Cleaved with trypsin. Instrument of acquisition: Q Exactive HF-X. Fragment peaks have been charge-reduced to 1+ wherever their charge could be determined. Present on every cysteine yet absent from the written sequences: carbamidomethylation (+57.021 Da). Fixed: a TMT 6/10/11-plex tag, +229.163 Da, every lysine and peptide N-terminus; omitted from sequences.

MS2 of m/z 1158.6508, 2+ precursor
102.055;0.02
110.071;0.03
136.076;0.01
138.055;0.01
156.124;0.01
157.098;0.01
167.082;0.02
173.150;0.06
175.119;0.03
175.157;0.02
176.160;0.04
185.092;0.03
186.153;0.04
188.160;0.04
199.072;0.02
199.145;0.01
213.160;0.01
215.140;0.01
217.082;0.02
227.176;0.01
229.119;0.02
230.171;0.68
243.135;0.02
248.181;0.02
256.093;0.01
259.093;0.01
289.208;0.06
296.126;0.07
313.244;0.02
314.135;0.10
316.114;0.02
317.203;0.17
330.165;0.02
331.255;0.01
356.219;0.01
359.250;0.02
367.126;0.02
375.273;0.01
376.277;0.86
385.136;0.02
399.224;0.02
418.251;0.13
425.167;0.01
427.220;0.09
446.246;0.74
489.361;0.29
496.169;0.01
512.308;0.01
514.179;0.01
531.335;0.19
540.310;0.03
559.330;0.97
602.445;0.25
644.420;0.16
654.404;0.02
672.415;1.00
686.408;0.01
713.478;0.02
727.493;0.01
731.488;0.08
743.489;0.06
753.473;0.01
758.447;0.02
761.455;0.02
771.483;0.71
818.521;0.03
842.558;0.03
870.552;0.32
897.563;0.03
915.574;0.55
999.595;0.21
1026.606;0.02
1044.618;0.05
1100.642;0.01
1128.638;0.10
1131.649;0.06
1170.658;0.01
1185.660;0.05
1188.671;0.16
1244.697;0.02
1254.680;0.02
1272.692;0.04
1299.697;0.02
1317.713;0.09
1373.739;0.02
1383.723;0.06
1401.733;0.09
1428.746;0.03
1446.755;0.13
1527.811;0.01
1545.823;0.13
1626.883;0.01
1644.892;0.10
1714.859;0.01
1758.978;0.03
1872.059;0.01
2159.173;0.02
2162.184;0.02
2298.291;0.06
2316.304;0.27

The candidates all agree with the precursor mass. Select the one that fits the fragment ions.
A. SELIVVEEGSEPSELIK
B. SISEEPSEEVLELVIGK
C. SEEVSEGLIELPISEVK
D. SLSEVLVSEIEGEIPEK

A fits best.

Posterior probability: 99%
Annotation: 376.277 is y1+, 489.361 is y2+, 602.445 is y3+, 731.488 is y4+, 818.521 is y5+, 915.574 is y6+, 1044.618 is y7+, 1131.649 is y8+, 1188.671 is y9+, 1317.713 is y10+, 1446.755 is y11+, 1545.823 is y12+, 1644.892 is y13+, 317.203 is b1+, 446.246 is b2+, 559.330 is b3+, 672.415 is b4+, 771.483 is b5+, 870.552 is b6+, 999.595 is b7+, 1128.638 is b8+, 1185.660 is b9+, 1272.692 is b10+, 1401.733 is b11+, 1714.859 is b14+, 359.250 is y1-NH3+, 713.478 is y4-H2O+, 897.563 is y6-H2O+, 1026.606 is y7-H2O+, 1170.658 is y9-H2O+, 1299.697 is y10-H2O+, 1428.746 is y11-H2O+, 1527.811 is y12-H2O+, 1626.883 is y13-H2O+, 654.404 is b4-H2O+, 753.473 is b5-H2O+, 1254.680 is b10-H2O+, 1383.723 is b11-H2O+, 289.208 is a1+, 418.251 is a2+, 531.335 is a3+, 644.420 is a4+, 743.489 is a5+, 842.558 is a6+, 1100.642 is a8+, 1244.697 is a10+, 1373.739 is a11+, 2316.304 is p+, 157.098 is internal PS-CO, 167.082 is internal PS-H2O, 185.092 is internal PS, 199.072 is internal SE-H2O, 199.145 is internal VV, 213.160 is internal IV, 215.140 is internal EL-CO, 217.082 is internal SE, 227.176 is internal LI, 229.119 is internal VE, 243.135 is internal EL, 259.093 is internal EE, 296.126 is internal SEP-H2O, 314.135 is internal SEP, 316.114 is internal EEG, 330.165 is internal SEL, 356.219 is internal ELI, 427.220 is internal PSEL, 102.055 is immonium E, 230.171 is tag ion